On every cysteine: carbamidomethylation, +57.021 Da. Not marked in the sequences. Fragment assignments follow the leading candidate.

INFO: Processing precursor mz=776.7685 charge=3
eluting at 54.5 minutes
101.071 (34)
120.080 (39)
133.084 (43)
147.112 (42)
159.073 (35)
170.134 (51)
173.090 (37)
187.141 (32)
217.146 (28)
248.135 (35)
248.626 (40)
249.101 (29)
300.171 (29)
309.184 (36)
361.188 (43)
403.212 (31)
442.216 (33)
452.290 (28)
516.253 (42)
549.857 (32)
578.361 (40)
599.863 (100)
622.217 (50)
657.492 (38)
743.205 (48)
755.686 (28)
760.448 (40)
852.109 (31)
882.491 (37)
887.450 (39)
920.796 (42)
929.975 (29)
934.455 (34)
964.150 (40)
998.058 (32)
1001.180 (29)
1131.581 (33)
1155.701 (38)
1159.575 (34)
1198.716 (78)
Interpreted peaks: 120.080 is imm F, 173.090 is y1-NH3, 248.135 is a3, 516.253 is b9 2+, 599.863 is y10 2+, 934.455 is b8, 1198.716 is y10
Likeliest peptide: FAGLHFFNPVPVMKLVEVIK[Carbamyl]
Reliability: 30%
Neutral mass: 2327.284 Da

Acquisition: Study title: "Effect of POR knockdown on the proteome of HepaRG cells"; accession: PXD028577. The specimen is from Homo sapiens. Recorded for this sample: strain: HepaRG; material: differentiated HepaRG cells. enzyme=trypsin. Instrument for these spectra: 6550 iFunnel Q-TOF LC/MS.